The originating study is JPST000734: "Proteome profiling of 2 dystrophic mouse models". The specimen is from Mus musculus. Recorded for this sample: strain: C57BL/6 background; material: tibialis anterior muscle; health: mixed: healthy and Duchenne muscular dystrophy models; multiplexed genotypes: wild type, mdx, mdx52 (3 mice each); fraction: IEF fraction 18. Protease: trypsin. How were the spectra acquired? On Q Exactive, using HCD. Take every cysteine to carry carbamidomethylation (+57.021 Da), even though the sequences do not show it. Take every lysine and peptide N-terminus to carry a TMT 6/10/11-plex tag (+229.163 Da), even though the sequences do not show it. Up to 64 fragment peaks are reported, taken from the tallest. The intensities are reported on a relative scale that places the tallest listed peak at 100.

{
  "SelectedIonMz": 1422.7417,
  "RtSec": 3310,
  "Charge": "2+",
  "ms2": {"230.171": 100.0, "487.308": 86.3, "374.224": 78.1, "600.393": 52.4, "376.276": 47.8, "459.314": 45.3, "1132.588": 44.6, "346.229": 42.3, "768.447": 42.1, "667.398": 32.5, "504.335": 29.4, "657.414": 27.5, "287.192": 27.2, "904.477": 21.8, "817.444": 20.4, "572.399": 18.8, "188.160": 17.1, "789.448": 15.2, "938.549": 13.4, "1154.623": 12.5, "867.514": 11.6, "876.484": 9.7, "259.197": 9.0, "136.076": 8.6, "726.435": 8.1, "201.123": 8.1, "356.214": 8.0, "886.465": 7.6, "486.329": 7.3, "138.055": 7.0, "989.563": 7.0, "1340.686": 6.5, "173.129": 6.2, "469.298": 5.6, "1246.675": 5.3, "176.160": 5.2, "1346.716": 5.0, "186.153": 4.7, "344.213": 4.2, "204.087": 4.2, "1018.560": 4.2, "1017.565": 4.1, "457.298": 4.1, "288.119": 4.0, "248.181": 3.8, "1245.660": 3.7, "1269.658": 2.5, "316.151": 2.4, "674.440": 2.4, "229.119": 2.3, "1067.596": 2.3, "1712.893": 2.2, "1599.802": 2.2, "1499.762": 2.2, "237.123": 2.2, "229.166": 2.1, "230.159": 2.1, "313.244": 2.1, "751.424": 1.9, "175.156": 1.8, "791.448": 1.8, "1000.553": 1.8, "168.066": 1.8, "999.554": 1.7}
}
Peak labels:
m/z 136.076: imm Y
m/z 173.129: SL-CO internal
m/z 201.123: SL internal
m/z 229.119: ID internal
m/z 230.171: cleaved tag
m/z 259.197: a1
m/z 287.192: b1
m/z 288.119: SEA internal
m/z 316.151: SID internal
m/z 346.229: a2
m/z 356.214: b2-H2O
m/z 374.224: b2
m/z 376.276: y1
m/z 459.314: a3
m/z 469.298: b3-H2O
m/z 487.308: b3
m/z 504.335: y2
m/z 572.399: a4
m/z 600.393: b4
m/z 657.414: b5
m/z 667.398: y3
m/z 751.424: y4-NH3
m/z 768.447: y4
m/z 789.448: a6
m/z 817.444: b6
m/z 867.514: y5
m/z 876.484: a7
m/z 886.465: b7-H2O
m/z 904.477: b7
m/z 938.549: y6
m/z 989.563: a8
m/z 999.554: b8-H2O
m/z 1000.553: b8-H2O M+1
m/z 1017.565: b8
m/z 1018.560: b8 M+1
m/z 1067.596: y7
m/z 1132.588: b9
m/z 1154.623: y8
m/z 1269.658: y9
m/z 1340.686: y10
m/z 1346.716: b11
m/z 1599.802: y13
m/z 1712.893: y14
Match: GSLLGCSIDITSAADSEAVTYQK
ID confidence: 99%
Lower-ranked matches: n/a
Chemical formula: C116[13C]8H204N28[15N]2O43S
Calculated monoisotopic mass: 2843.4628 Da
Mass error: +2.1 ppm
Matched intensity: 90%
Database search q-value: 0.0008